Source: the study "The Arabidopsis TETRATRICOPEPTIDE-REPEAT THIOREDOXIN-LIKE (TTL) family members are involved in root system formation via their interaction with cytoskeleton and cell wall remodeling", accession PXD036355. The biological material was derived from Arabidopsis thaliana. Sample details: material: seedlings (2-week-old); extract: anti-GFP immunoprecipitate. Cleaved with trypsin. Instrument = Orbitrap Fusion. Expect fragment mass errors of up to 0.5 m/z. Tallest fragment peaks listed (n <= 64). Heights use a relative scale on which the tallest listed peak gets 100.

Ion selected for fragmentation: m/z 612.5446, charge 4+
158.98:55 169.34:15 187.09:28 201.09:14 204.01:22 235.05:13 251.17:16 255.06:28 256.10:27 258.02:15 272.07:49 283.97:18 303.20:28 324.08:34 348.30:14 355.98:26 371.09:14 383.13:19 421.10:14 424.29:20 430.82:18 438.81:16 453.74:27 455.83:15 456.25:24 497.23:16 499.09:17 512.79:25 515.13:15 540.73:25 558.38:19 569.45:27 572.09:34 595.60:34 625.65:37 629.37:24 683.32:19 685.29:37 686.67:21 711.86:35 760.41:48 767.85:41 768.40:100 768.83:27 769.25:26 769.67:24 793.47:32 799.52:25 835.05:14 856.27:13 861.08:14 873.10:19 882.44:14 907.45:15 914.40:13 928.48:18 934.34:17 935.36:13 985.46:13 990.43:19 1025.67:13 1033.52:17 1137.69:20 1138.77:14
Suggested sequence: HWITFNEPWVFSH[Carbamidomethyl]AGYDVGK (confidence 0.55); else HWITFNEPWVFSHAGYD[Carbamidomethyl]VGK (confidence 0.15)
Identified fragments for the first candidate:
204.01 → y2 +GK
303.20 → y3 +V
990.43 → y9
1137.69 → y10 +F
569.45 → y10++
711.86 → y12++ +WV
760.41 → y13++ +P
324.08 → b2 +HW
685.29 → b5 +ITF
799.52 → b6 +N
928.48 → b7 +E
934.34 → b15++
767.85 → b19+++
187.09 → y2-NH3
861.08 → b13-H2O++
158.98 → imm W
1138.77 → y10 isotope